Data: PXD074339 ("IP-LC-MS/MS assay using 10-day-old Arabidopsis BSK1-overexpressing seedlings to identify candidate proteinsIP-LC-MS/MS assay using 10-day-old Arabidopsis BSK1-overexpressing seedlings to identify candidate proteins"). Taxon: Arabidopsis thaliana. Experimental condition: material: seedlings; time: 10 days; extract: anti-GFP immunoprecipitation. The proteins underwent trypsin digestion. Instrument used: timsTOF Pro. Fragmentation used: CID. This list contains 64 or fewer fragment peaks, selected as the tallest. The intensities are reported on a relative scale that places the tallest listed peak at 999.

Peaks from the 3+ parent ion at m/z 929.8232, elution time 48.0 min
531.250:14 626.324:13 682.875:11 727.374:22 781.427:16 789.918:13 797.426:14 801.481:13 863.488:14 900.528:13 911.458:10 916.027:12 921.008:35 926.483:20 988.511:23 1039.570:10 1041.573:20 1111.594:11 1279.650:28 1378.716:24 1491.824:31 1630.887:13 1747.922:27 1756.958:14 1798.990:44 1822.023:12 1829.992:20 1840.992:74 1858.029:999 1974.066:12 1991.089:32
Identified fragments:
* 926.48 = y9
* 1039.57 = y10
* 531.25 = b5
* 988.51 = b9
* 1279.65 = b12
* 1378.72 = b13
* 789.92 = b15^2
* 1991.09 = b19
* 626.32 = b6-H2O
* 727.37 = b7-H2O
Proposed peptide: NSTIDLTKDPGHVLSVAIEGNHVGSVK, probability 90%
Mods: none | Formula: C120H199N35O41 | Theoretical neutral mass: 2786.4563 Da | From protein: Fatty-acid-binding protein 1 (FAP1, Q9M1X2) | Location: 216-242 | Protein's organism: Arabidopsis thaliana | Neutral mass: 2786.448 Da | Residues whose order the peaks leave open: N1-D5, L6-D9, P10-H12, L14-S15, V16-A17, G20-K27